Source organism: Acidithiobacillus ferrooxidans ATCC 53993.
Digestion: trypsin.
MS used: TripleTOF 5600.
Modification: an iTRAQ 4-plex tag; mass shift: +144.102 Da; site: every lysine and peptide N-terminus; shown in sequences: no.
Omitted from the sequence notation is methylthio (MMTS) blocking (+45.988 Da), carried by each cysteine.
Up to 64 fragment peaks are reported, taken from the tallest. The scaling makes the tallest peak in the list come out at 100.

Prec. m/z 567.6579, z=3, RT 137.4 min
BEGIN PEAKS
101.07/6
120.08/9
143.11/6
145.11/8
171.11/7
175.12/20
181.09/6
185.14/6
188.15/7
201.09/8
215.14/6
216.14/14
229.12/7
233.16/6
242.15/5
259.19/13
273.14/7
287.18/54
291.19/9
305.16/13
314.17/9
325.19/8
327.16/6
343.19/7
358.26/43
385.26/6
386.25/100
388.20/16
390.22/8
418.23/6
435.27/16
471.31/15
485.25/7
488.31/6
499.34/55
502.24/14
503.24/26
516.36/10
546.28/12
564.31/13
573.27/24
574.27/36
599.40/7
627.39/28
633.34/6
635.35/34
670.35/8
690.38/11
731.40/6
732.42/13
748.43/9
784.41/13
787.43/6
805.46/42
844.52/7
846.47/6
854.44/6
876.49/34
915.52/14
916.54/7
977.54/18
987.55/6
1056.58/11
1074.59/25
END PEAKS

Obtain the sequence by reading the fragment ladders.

Precursor m/z = 567.6579, charge = 3+, neutral mass = 1699.952 Da.

y-ion ladder, read starting at the C-terminus, from H2O plus a proton (19.018):
y1 175.12: +156.10 = R
y3 435.27: +260.15 = a gap (could be F + L/I, in either order)
y4 564.31: +129.04 = E
y5 635.35: +71.04 = A
y6 748.43: +113.08 = L/I
y7 805.46: +57.03 = G
y8 876.49: +71.03 = A
y9 977.54: +101.05 = T
y10 1074.59: +97.05 = P
From: last y ion; to: whole peptide (MH+); difference: 626.37 = a gap that this step does not resolve

b series | from N-terminus | start H+ (1.007):
b1 216.14: +215.13 = A with the terminal +144.10
b2 287.18: +71.04 = A
b3 386.25: +99.07 = V
b4 499.34: +113.09 = L/I
b5 627.39: +128.05 = Q

The steps fix AAVLQPTAGLAE[260.15]R, where a mass stands for residues that they leave open. Read L as L or I.

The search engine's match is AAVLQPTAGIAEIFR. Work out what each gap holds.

260.15 = IF (calculated 260.152)
The peptide's calculated mass is 1699.974 Da.

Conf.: 0.99
Matched peaks: 120.08 [imm(F)] | 145.11 [intact tag] | 171.11 [internal AV] | 175.12 [y1] | 188.15 [a1] | 216.14 [b1] | 259.19 [a2] | 287.18 [b2] | 305.16 [y2-NH3] | 314.17 [internal IAE] | 327.16 [internal QPT] | 343.19 [internal TAGI] | 358.26 [a3] | 386.25 [b3] | 435.27 [y3] | 499.34 [b4] | 564.31 [y4] | 599.40 [a5] | 627.39 [b5] | 635.35 [y5] | 731.40 [y6-NH3] | 748.43 [y6] | 805.46 [y7] | 876.49 [y8] | 977.54 [y9] | 1056.58 [y10-H2O] | 1074.59 [y10]